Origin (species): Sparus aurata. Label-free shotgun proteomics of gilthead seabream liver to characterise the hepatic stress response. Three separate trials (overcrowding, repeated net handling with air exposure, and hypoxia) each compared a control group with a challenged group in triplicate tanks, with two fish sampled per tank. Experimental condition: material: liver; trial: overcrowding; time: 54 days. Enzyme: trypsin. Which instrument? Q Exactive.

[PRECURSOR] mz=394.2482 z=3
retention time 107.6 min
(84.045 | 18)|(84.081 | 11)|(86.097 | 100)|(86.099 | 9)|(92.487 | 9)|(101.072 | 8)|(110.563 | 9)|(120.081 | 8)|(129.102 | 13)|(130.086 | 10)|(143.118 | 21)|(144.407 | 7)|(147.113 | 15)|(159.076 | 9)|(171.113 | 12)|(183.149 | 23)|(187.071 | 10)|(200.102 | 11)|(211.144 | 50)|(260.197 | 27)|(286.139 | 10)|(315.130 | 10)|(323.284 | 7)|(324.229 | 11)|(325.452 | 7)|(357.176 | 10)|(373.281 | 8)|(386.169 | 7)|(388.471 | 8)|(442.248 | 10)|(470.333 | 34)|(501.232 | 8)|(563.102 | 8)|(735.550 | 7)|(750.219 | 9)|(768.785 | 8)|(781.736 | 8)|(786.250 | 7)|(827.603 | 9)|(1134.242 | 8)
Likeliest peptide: AVDAQLLPLIK (0.99)
Molecular formula: C55H97N13O15
Theoretical neutral mass: 1179.7227 Da
Mass error: +0.1 ppm
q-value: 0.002
Neutral mass: 1179.723 Da
Order not shown by the fragments: A1-V2, Q5-L7
Annotation: imm(Q-NH3) = 84.05; imm(K-NH3) = 84.08; imm(L/I) = 86.10; imm(Q) = 101.07; y1-H2O = 129.10; y1-NH3 = 130.09; a2 = 143.12; y1 = 147.11; internal DA-CO = 159.08; b2 = 171.11; internal LP-CO = 183.15; internal DA = 187.07; internal AQ = 200.10; internal LP = 211.14; y2 = 260.20; b3 = 286.14; internal DAQ = 315.13; internal LLP = 324.23; b4 = 357.18; y3 = 373.28; y4 = 470.33